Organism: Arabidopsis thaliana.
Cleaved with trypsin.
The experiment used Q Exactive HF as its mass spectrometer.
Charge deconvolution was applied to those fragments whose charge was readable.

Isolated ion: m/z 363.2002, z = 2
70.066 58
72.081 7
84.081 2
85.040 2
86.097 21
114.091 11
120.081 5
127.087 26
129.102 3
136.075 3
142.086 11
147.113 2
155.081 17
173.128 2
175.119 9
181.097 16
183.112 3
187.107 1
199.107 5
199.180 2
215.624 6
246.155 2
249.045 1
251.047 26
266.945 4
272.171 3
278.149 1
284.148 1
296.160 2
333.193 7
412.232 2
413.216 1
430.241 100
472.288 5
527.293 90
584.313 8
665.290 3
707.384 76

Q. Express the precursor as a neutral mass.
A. Neutral mass = 2 × (m/z − 1.00728) = 724.386 Da.

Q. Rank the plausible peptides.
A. [+27.9949]-IGPPSAR
Confidence in the match: strong, 90%

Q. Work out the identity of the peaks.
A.
m/z 175.119: y1
m/z 246.155: y2
m/z 430.241: y4
m/z 215.624: y4++
m/z 527.293: y5
m/z 584.313: y6
m/z 142.086: b1
m/z 199.107: b2
m/z 296.160: b3
m/z 412.232: y4-H2O
m/z 413.216: y4-NH3
m/z 284.148: y6-NH3++
m/z 181.097: b2-H2O
m/z 278.149: b3-H2O
m/z 114.091: a1
m/z 127.087: internal GP-CO
m/z 155.081: internal GP
m/z 70.066: P immonium
m/z 86.097: L/I immonium

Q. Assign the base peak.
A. That peak, m/z 430.241, is y4: the last 4 residues (PSAR), charge 1+.

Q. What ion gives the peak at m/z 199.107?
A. Identity of m/z 199.107: b2 - the first 2 residues (IG), charge 1+.

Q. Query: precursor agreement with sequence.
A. The computed m/z is 363.2007; the error is therefore -1.3 ppm.